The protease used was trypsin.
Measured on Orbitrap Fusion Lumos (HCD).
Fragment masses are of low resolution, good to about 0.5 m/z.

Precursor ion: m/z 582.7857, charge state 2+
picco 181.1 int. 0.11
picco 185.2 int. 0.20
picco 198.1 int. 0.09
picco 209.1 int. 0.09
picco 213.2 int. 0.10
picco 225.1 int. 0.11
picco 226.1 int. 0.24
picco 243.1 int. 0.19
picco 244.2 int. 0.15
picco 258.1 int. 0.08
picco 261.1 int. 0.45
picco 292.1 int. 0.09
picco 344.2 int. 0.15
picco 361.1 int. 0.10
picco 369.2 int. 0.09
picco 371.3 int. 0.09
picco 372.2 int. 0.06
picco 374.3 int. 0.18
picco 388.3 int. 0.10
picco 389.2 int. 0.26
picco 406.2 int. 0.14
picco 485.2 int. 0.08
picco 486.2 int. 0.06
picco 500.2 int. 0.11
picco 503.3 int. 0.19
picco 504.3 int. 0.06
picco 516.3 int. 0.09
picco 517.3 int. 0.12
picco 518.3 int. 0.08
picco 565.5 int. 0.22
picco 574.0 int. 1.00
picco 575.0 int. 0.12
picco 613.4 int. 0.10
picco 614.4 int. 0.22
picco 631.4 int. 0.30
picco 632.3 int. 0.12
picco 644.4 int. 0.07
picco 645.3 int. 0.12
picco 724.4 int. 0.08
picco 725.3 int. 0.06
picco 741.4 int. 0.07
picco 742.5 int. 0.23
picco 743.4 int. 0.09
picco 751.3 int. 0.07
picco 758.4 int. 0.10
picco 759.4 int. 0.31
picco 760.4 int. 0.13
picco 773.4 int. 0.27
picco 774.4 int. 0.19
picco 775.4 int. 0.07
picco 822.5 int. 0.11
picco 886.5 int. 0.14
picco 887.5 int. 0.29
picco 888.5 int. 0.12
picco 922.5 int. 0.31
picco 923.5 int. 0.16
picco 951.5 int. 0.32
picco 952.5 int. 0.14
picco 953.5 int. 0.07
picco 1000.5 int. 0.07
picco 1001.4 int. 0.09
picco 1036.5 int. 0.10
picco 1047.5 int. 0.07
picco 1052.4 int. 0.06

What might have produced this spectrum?
QNYQQEINK
Confidence: 99%

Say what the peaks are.
  225.1 b2-H2O
  226.1 b2-NH3
  243.1 b2
  261.1 y2
  374.3 y3
  388.3 b3-H2O
  389.2 b3-NH3
  406.2 b3
  485.2 y4-H2O
  503.3 y4
  504.3 y4 iso1
  516.3 b4-H2O
  517.3 b4-NH3
  574.0 precursor-H2O++
  613.4 y5-H2O
  614.4 y5-NH3
  631.4 y5
  632.3 y5 iso1
  644.4 b5-H2O
  645.3 b5-NH3
  741.4 y6-H2O
  759.4 y6
  760.4 y6 iso1
  773.4 b6-H2O
  886.5 b7-H2O
  887.5 b7-NH3
  888.5 b7-NH3 iso1
  922.5 y7
  923.5 y7 iso1
  1000.5 b8-H2O
  1001.4 b8-NH3
  1036.5 y8

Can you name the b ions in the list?
b2 and b3.

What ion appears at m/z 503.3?
The annotation at m/z 503.3 is y4, which stands for the last 4 residues (EINK), charge 1+.

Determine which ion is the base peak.
The peak at m/z 574.0 is the ion precursor-H2O++, which here means the whole peptide after loss of water.

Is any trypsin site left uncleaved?
Missed sites: 0.